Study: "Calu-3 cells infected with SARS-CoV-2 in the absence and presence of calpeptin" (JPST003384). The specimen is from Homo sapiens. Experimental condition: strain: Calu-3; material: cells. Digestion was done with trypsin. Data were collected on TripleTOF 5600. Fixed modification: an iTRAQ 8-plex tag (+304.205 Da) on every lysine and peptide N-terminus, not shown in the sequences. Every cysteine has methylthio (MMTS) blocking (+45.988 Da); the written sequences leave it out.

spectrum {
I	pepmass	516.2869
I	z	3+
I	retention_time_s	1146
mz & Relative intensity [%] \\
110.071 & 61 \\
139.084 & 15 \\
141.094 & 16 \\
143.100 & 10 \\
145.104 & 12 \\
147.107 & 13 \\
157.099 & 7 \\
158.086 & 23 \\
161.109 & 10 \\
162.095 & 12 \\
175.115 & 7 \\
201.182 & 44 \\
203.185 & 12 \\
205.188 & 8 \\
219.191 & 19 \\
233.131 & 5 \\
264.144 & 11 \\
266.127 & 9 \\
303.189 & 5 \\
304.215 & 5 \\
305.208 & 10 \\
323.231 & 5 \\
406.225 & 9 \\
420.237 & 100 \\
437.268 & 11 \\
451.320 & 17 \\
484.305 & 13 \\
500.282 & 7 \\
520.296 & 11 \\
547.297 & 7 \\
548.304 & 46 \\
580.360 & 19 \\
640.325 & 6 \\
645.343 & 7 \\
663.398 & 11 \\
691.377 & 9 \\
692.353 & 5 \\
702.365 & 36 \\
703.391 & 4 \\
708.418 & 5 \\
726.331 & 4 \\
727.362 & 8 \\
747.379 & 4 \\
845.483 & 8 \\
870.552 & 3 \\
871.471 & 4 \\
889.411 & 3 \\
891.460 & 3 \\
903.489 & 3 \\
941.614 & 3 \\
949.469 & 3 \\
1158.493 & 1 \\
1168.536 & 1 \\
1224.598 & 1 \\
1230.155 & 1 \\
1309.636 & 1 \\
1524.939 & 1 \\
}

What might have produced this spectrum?
DQPGHQEK
Probability correct: 0.99
Runners-up: none in contention

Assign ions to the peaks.
451.320 is y1, 580.360 is y2, 708.418 is y3, 845.483 is y4, 500.282 is y6++, 420.237 is b1, 548.304 is b2, 645.343 is b3, 702.365 is b4, 949.469 is b6-H2O, 520.296 is a2, 266.127 is int(HQ), 110.071 is imm. H

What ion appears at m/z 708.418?
At m/z 708.418: y3, corresponding to the last 3 residues (QEK), charge 1+.

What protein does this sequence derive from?
Epiplakin (EPPK1, P58107), residues 4370 to 4377.

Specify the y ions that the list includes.
y1, y2, y3, y4 and y6.